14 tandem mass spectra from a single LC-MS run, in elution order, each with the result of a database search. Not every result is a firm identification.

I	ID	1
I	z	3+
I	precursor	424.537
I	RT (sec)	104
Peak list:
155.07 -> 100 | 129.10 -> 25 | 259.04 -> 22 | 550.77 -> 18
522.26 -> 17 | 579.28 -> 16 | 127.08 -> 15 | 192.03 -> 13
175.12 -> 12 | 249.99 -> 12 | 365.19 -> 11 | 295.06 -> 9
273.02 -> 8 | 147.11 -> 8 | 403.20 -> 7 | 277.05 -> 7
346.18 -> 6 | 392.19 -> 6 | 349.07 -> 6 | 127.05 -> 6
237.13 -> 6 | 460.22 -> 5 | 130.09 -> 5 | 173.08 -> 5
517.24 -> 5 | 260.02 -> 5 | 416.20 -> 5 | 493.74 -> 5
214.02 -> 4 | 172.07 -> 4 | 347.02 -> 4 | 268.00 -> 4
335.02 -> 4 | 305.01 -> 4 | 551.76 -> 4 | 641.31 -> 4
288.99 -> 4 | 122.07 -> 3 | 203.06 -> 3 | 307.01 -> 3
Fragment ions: y1 +R at 175.12 | y4 +GGG at 346.18 | y5 +G at 403.20 | y6 +G at 460.22 | y7 +G at 517.24 | b7 at 641.31
Interpretation: QQRGGGGGGGGGGGGR
Chance of being right: 90%

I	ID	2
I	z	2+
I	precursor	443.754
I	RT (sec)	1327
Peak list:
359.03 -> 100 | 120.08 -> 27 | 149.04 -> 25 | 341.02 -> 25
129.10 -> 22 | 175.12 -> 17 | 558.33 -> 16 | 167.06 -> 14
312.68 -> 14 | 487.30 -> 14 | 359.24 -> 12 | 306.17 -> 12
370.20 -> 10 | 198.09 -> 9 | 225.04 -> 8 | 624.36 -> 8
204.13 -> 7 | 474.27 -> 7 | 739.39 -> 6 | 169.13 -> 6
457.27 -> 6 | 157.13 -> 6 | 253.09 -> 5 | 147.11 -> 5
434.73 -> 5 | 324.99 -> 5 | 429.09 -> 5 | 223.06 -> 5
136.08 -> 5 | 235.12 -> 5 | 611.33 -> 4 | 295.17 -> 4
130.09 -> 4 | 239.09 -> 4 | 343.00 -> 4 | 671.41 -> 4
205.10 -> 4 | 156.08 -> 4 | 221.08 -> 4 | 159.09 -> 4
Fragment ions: y1 +K at 147.11 | y2 +G at 204.13 | y5 +GPV at 457.27 | y6 +T at 558.33 | y7 +I at 671.41 | y1-H2O at 129.10 | y1-NH3 at 130.09 | b3-H2O at 198.09
Interpretation: GSAITGPVGK
Chance of being right: 90%

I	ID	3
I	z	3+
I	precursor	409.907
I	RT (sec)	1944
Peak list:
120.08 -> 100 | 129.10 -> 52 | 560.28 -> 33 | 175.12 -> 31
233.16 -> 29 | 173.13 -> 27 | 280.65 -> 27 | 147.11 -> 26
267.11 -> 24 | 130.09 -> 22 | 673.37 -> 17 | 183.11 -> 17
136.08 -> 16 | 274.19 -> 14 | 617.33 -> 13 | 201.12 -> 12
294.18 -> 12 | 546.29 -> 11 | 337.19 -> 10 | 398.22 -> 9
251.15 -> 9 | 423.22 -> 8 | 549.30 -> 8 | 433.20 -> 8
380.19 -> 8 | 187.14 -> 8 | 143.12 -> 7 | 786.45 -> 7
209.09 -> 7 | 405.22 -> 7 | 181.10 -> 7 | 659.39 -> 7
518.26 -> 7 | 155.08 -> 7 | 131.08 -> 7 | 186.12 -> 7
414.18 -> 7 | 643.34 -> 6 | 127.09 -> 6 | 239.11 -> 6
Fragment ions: y1 +K at 147.11 | y6 at 673.37 | y6++ at 337.19 | y7 +I at 786.45 | y1-H2O at 129.10 | y1-NH3 at 130.09 | y10-NH3++ at 549.30
Interpretation: INTLIRPDGTK
Chance of being right: 90%

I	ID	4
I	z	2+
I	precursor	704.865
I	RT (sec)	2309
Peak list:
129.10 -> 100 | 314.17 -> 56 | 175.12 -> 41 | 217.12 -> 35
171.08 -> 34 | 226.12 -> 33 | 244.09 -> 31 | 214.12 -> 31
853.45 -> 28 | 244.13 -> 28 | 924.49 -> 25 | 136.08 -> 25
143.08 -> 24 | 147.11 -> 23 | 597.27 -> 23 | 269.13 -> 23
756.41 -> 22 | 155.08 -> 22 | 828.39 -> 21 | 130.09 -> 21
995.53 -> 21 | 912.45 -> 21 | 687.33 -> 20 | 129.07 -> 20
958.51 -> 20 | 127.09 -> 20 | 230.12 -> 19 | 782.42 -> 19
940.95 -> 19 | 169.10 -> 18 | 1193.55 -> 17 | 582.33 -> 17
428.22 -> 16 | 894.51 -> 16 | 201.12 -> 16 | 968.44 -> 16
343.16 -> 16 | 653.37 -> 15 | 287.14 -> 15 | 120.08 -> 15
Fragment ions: y1 +R at 175.12 | y5 at 582.33 | y6 +A at 653.37 | y7 +E at 782.42 | y8 +A at 853.45 | y9 +A at 924.49 | y10 +A at 995.53 | b2 +AA at 143.08 | b3 +A at 214.12
Interpretation: AAAAEAAAEAPNVPR
Chance of being right: 99%

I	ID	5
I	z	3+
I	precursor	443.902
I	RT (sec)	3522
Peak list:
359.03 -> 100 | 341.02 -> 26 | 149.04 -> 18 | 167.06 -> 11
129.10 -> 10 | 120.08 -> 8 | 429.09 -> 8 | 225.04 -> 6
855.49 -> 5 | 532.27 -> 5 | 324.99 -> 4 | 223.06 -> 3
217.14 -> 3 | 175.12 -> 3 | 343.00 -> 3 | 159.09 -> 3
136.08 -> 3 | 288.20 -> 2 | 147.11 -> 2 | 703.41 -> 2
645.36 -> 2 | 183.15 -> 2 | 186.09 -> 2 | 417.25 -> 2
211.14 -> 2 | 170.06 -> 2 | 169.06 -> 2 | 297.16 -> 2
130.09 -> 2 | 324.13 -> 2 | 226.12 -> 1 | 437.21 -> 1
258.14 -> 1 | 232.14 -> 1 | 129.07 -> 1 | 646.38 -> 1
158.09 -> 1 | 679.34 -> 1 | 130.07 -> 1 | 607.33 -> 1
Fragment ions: y1 +K at 147.11 | y1-H2O at 129.10 | y1-NH3 at 130.09 | y2-H2O at 258.14 | a2 at 217.14
Interpretation: MIMTHVDLIEK
Chance of being right: 60%
Runners-up: none of these 40%

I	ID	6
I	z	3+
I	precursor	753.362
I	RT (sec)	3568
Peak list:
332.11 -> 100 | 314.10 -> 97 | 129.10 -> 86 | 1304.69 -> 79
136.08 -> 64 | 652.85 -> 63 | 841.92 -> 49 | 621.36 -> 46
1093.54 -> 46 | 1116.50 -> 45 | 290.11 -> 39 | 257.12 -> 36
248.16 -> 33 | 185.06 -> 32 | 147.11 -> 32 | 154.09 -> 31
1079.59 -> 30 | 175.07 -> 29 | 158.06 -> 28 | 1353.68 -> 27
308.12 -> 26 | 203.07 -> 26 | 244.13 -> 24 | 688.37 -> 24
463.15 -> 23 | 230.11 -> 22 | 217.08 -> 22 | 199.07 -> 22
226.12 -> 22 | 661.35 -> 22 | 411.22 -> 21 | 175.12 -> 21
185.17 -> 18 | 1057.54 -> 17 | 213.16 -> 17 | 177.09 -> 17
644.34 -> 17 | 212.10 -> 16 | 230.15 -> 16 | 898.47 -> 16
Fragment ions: y1 +K at 147.11 | y2 +T at 248.16 | y3 +Y at 411.22 | y5 +PL at 621.36 | y11 at 1304.69 | y11++ at 652.85 | y12++ +A at 688.37 | y15++ +GSY at 841.92 | y16++ +L at 898.47 | b2 +DS at 203.07 | b3 +E at 332.11 | b4 +M at 463.15 | y1-H2O at 129.10 | y2-H2O at 230.15 | y11-NH3++ at 644.34 | b2-H2O at 185.06 | b3-H2O at 314.10 | a2 at 175.07 | internal-SE-H2O at 199.07 | internal-PN at 212.10 | internal-SE at 217.08 | internal-QP at 226.12 | internal-DK at 244.13 | internal-GSY-H2O at 290.11 | internal-GSY at 308.12 | immonium Y at 136.08
Interpretation: DSEMLGSYAPNTDKQPLYTK
Chance of being right: 99%

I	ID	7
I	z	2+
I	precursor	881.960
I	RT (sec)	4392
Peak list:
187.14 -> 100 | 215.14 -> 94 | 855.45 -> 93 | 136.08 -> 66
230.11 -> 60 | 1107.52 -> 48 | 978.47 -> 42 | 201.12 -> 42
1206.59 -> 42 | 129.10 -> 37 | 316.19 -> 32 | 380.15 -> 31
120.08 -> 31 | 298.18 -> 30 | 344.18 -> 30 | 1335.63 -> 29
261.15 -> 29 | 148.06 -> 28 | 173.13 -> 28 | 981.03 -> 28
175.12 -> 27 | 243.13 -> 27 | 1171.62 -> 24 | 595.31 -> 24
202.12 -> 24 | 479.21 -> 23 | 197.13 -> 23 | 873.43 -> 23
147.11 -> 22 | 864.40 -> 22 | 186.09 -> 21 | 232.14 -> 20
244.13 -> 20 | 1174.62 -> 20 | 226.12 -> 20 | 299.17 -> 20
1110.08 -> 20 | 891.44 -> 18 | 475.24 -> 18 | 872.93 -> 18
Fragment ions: y1 +E at 148.06 | y2 +L at 261.15 | y8 at 855.45 | y11 +TSK at 1171.62 | b2 +VT at 201.12 | b4 +YD at 479.21 | y2-H2O at 243.13 | a2 at 173.13 | internal-TIE at 344.18 | internal-TYD at 380.15 | internal-PPGTIE at 595.31 | immonium Y at 136.08
Interpretation: VTYDLTSKPPGTIELE
Chance of being right: 90%

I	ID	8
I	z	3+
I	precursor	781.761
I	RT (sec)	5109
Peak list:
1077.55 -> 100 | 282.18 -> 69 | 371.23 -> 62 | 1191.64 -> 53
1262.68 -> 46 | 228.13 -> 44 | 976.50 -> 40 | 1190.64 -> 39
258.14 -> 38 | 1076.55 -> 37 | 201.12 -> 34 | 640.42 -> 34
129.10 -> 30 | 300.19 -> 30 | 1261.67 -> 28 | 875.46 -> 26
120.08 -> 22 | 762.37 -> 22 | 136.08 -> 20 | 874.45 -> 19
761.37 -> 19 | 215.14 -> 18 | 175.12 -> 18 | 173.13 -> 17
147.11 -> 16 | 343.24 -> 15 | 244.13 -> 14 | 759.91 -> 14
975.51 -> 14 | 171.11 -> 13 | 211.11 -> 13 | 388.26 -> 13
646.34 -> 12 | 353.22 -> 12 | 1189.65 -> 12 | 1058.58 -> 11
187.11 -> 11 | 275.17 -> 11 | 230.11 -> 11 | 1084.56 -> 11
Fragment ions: y1 +R at 175.12 | y6 at 640.42 | y10 at 1084.56 | y14++ at 759.91 | y20++ at 1058.58 | b2 +VQ at 228.13 | b2-NH3 at 211.11 | b21-NH3++ at 1076.55
Interpretation: VQLSLVANPSHLEAEDPVVLGR
Chance of being right: 60%
Runners-up: none of these 40%
Looks chimeric with: LSVAITTLDEELQK, 2+, precursor 780.43. Ions: y1 at 147.11 | b2 at 201.12 | y2 at 275.17 | b3 at 300.19 | b4 at 371.23 | y3 at 388.26 | y5 at 646.34 | y6 at 761.37

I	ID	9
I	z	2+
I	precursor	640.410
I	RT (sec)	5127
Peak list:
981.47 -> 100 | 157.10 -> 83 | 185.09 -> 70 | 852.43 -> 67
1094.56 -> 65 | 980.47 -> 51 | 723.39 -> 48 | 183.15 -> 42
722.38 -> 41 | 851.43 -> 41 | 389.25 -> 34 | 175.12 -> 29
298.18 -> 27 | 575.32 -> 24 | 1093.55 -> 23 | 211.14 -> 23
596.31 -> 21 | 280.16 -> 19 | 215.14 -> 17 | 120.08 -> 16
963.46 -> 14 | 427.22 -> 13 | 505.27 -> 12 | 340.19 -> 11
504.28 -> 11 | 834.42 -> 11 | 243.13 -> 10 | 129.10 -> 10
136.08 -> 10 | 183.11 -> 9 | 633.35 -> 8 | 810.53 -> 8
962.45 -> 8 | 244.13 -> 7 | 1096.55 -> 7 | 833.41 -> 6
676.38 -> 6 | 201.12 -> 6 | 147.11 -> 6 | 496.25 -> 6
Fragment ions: y1 +R at 175.12 | y7 at 810.53 | b2 +IT at 215.14
Interpretation: ITAALALQPLIR
Chance of being right: 90%
Looks chimeric with: SPLEEFADTLR, 2+, precursor 639.32. Ions: b2 at 185.09 | b3 at 298.18 | y3 at 389.25 | b4 at 427.22 | y4 at 504.28 | y5 at 575.32 | y6 at 722.38 | y7 at 851.43 | y8 at 980.47 | y9 at 1093.55

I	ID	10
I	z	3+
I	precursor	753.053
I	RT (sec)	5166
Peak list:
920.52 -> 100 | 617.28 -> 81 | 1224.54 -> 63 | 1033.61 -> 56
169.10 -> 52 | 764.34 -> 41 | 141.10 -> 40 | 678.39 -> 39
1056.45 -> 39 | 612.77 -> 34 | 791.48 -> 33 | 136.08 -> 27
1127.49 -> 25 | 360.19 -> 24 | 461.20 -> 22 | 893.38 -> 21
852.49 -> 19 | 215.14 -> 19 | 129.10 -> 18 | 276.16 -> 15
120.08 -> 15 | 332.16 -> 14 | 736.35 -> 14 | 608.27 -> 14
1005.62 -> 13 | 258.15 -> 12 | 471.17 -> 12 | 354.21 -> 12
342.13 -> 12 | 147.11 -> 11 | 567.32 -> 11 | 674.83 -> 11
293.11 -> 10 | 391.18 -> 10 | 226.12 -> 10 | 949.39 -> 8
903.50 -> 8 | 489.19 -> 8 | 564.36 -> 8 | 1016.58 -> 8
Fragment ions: y1 +K at 147.11 | y2 +E at 276.16 | y3 +D at 391.18 | y5 +PE at 617.28 | y6 +F at 764.34 | y7 +E at 893.38 | y8 +Y at 1056.45 | y9 +A at 1127.49 | y10 +P at 1224.54 | y10++ at 612.77 | b4 at 354.21 | b6 +PL at 564.36 | b7 +N at 678.39 | b8 +L at 791.48 | b9 +E at 920.52 | b10 +I at 1033.61 | y1-H2O at 129.10 | y2-H2O at 258.15 | b2-NH3 at 169.10 | b9-NH3 at 903.50 | b10-NH3 at 1016.58 | a10 at 1005.62 | internal-GPA at 226.12 | internal-YE at 293.11 | internal-PAY at 332.16 | internal-PED at 342.13 | internal-PAYE at 461.20 | internal-PEDE at 471.17 | internal-FPED at 489.19 | internal-PLNLE at 567.32 | internal-PAYEF at 608.27 | immonium F at 120.08 | immonium Y at 136.08
Interpretation: KGPAPLNLEIPAYEFPEDEK
Chance of being right: 99%

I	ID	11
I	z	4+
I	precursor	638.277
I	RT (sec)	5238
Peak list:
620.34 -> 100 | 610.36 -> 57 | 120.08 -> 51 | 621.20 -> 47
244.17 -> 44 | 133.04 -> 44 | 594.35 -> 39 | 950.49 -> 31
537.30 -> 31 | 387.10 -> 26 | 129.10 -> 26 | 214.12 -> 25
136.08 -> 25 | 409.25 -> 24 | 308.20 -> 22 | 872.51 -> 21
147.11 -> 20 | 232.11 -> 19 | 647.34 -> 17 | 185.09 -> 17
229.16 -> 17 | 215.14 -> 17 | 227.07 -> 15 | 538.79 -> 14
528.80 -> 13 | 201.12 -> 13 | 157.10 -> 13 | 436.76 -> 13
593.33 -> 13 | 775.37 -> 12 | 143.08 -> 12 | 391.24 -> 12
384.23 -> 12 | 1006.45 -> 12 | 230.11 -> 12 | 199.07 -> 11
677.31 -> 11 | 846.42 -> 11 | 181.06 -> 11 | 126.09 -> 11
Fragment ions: y1 +K at 147.11 | y2 +P at 244.17 | y7 at 775.37 | y8 +A at 846.42 | y9 +C[Carbamidomethyl] at 1006.45 | y1-H2O at 129.10 | b2-H2O at 227.07 | b3-H2O at 387.10 | immonium F at 120.08 | immonium C(cam) at 133.04
Interpretation: EDC[Carbamidomethyl]VEEFFHLTHC[Carbamidomethyl]ATQC[Carbamidomethyl]AAPK
Chance of being right: 90%

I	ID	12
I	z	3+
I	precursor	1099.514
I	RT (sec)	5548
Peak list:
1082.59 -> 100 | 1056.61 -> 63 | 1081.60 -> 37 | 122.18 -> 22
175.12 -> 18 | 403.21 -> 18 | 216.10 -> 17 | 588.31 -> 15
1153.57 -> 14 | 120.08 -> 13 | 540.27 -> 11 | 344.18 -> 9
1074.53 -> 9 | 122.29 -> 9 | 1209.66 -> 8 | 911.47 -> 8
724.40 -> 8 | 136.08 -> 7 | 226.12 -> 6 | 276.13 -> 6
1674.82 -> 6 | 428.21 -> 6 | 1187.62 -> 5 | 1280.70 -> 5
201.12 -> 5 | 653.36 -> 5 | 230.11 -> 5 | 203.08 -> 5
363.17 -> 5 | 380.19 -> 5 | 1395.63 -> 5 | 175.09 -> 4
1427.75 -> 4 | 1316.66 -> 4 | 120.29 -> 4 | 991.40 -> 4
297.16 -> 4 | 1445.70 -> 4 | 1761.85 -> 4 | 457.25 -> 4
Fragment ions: y1 +R at 175.12 | y3 +PM at 403.21 | y4 +H at 540.27 | y5 +L at 653.36 | y6 +A at 724.40 | y9 +PFL at 1081.60 | y10 +Q at 1209.66 | y11 +A at 1280.70 | y12 +F at 1427.75 | y14 +SC[Carbamidomethyl] at 1674.82 | y15 +S at 1761.85 | y20++ at 1153.57 | b2 +MA at 203.08 | b10 at 991.40 | a2 at 175.09 | internal-AGT at 230.11 | internal-PQA at 297.16 | immonium F at 120.08
Interpretation: MAGTEDGVTEPQATFSSC[Carbamidomethyl]FAQPFLALHPMR
Chance of being right: 90%

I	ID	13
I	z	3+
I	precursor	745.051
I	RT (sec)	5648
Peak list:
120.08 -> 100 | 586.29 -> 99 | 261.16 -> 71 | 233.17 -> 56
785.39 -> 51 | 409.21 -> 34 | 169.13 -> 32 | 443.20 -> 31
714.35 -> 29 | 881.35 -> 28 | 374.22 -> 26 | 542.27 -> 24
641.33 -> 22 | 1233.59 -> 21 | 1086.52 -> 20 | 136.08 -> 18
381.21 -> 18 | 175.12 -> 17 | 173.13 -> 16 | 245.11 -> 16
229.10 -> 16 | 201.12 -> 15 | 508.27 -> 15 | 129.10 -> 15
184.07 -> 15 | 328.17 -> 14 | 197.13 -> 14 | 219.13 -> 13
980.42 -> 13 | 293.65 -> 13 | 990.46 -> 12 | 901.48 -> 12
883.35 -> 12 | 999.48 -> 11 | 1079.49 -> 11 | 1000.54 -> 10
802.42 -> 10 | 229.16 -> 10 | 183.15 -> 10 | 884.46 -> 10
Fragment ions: y1 +R at 175.12 | y3 +QA at 374.22 | y5 +PD at 586.29 | y5++ at 293.65 | y6 +Q at 714.35 | y7 +A at 785.39 | y8 +V at 884.46 | y9 +D at 999.48 | y10 +S at 1086.52 | y11 +F at 1233.59 | b2 +FL at 261.16 | b7 at 802.42 | b8 +V at 901.48 | a2 at 233.17 | internal-VP-CO at 169.13 | internal-VP at 197.13 | internal-VPM at 328.17 | internal-PMVD at 443.20 | internal-PMVDV at 542.27 | internal-PMVDVV at 641.33 | immonium F at 120.08
Interpretation: FLVPMVDVVFSDVAQPDQAR
Chance of being right: 99%

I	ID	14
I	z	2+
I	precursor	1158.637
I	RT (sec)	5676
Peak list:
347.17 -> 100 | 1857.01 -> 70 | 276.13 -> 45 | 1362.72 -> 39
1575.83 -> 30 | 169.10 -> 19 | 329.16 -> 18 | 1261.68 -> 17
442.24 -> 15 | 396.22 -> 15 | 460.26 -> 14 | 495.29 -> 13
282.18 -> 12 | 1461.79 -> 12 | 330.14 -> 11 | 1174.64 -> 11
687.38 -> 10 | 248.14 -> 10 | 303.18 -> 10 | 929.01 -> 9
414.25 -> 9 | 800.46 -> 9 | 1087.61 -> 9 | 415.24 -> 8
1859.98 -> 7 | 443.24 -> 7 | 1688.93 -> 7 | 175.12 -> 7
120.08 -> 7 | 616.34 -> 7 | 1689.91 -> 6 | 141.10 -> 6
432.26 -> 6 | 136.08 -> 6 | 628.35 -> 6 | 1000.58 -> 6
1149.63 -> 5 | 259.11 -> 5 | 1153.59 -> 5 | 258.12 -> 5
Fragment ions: y1 +R at 175.12 | y8 at 800.46 | y10 +TV at 1000.58 | y11 +S at 1087.61 | y12 +S at 1174.64 | y13 +S at 1261.68 | y14 +T at 1362.72 | y15 +V at 1461.79 | y16 +N at 1575.83 | y17 +I at 1688.93 | y19 +PA at 1857.01 | y19++ at 929.01 | b2 +QF at 276.13 | b3 +A at 347.17 | b4 +I at 460.26 | b6 +PA at 628.35 | b2-H2O at 258.12 | b2-NH3 at 259.11 | b3-H2O at 329.16 | b3-NH3 at 330.14 | b4-H2O at 442.24 | a2 at 248.14 | a4 at 432.26 | precursor-H2O++ at 1149.63 | internal-PA-CO at 141.10 | internal-PA at 169.10 | internal-AIP at 282.18 | internal-PAIN at 396.22 | internal-PAINV at 495.29 | immonium F at 120.08
Interpretation: QFAIPAINVTSSSTVVAALEAAR
Chance of being right: 99%

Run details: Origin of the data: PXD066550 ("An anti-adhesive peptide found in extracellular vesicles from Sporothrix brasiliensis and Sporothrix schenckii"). The sample comes from Sporothrix sp. The protein sample was treated with trypsin for digestion. Fragment spectra were generated by HCD and measured on Orbitrap Exploris 480.